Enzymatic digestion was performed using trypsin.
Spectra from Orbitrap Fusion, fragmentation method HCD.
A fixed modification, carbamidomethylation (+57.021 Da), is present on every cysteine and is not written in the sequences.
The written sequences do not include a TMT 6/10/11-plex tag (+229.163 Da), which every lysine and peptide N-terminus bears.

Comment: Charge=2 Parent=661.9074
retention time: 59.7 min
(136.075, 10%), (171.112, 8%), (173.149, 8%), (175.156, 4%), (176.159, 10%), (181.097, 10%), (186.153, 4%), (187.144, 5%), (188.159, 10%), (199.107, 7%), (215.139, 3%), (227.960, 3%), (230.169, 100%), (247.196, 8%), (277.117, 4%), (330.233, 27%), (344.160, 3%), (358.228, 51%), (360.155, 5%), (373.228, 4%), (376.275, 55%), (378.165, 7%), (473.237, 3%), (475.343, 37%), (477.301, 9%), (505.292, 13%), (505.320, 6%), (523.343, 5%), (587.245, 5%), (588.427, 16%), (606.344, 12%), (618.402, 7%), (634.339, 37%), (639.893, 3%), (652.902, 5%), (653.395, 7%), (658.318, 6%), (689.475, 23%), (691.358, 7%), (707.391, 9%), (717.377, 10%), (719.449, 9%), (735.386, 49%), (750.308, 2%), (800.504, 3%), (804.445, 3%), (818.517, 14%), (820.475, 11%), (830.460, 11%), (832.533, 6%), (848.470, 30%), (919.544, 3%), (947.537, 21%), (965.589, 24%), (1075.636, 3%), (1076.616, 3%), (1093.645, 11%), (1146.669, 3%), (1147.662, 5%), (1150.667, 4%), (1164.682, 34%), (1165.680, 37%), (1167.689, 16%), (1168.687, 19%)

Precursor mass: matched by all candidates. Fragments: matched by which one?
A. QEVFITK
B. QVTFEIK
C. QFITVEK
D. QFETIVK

D, peptide QFETIVK. Per candidate, the matched b and y ions number 4 for A, 5 for B, 7 for C and 12 for D.

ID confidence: very high
Fragment ions: [(376.275, "y1"), (475.343, "y2"), (588.427, "y3"), (689.475, "y4"), (818.517, "y5"), (965.589, "y6"), (358.228, "b1"), (505.292, "b2"), (634.339, "b3"), (735.386, "b4"), (848.470, "b5"), (947.537, "b6"), (800.504, "y5-18"), (717.377, "b4-18"), (830.460, "b5-18"), (330.233, "a1"), (477.301, "a2"), (606.344, "a3"), (707.391, "a4"), (820.475, "a5"), (919.544, "a6"), (652.902, "precursor-18(2+)"), (653.395, "precursor-17(2+)"), (187.144, "internal TI-28"), (215.139, "internal TI"), (277.117, "internal FE"), (360.155, "internal FET-18"), (378.165, "internal FET"), (230.169, "whole tag")]